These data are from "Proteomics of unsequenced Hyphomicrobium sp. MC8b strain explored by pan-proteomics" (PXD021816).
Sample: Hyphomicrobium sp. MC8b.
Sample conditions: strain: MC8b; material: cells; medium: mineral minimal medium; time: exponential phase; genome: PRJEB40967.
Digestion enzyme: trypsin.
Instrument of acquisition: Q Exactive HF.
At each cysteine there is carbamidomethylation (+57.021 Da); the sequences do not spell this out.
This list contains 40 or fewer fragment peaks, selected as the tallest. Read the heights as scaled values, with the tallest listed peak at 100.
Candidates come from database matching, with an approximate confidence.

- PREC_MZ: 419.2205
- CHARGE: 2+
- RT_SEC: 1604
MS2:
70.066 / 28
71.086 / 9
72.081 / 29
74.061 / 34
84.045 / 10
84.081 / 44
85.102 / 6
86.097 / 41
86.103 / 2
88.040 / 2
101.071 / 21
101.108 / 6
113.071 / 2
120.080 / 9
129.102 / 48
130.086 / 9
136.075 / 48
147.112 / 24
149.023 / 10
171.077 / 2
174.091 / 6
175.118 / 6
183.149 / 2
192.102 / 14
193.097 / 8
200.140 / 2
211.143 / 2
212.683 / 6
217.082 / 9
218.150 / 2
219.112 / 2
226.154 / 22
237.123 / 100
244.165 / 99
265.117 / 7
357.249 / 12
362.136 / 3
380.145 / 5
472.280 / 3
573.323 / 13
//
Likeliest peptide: TYTDLPK (confidence 99%)
PTMs: none; Formula: C38H60N8O13; Error: -1.8 ppm; Matched intensity: 79%
Explained peaks: 70.066 [immonium P], 74.061 [a1], 84.081 [immonium K-NH3], 86.097 [immonium L/I], 88.040 [immonium D], 101.108 [immonium K], 129.102 [y1-H2O], 130.086 [y1-NH3], 136.075 [immonium Y], 147.112 [y1], 183.149 [int. LP-CO], 211.143 [int. LP], 217.082 [int. TD], 226.154 [y2-H2O], 237.123 [a2], 244.165 [y2], 265.117 [b2], 357.249 [y3], 362.136 [int. YTD-H2O], 380.145 [int. YTD], 472.280 [y4], 573.323 [y5]